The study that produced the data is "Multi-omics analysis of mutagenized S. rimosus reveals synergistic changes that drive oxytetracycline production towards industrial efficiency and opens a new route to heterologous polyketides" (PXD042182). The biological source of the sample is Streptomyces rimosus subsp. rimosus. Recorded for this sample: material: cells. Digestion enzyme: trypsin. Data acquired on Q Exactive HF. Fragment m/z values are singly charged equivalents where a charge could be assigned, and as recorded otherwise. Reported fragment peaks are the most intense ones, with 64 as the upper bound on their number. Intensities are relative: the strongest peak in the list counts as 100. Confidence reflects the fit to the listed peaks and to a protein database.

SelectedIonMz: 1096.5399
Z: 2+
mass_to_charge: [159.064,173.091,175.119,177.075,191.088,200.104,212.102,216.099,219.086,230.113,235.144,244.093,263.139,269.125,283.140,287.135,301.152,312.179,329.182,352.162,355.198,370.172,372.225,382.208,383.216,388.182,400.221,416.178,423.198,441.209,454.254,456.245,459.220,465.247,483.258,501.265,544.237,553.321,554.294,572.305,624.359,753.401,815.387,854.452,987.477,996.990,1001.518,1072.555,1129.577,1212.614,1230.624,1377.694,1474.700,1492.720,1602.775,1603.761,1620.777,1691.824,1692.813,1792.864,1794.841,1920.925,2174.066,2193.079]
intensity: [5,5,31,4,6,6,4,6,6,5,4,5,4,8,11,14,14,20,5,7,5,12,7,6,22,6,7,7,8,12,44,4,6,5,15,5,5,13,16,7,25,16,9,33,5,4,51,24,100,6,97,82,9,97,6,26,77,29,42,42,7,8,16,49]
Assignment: LSAGATAQDFTGAFTEAVAAHR
Certainty: firm, 99%
Other contenders: none found
Theoretical neutral mass: 2191.0658 Da
Mass error: -0.2 ppm
Share of listed intensity explained: 82%
Backbone bonds with an ion: 19 of 21
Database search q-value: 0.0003
Protein's organism: Streptomyces rimosus
Observed mass: 2191.065 Da
What each peak is: AT internal (173.091), y1 (175.119), AQ internal (200.104), GAT-H2O internal (212.102), SAG internal (216.099), GAT internal (230.113), QD internal (244.093), TAQ-H2O internal (283.140), SAGA internal (287.135), TAQ internal (301.152), y2 (312.179), b4 (329.182), a5 (372.225), b5-H2O (382.208), y3 (383.216), b5 (400.221), TAQD internal (416.178), y4 (454.254), b6-H2O (483.258), b6 (501.265), y5 (553.321), b7-H2O (554.294), b7 (572.305), y6 (624.359), y7 (753.401), b9 (815.387), y8 (854.452), y20-H2O++ (987.477), y9 (1001.518), y10 (1072.555), y11 (1129.577), y12-H2O (1212.614), y12 (1230.624), y13 (1377.694), y14-H2O (1474.700), y14 (1492.720), y15-H2O (1602.775), y15-NH3 (1603.761), y15 (1620.777), y16 (1691.824), y17 (1792.864), y19 (1920.925)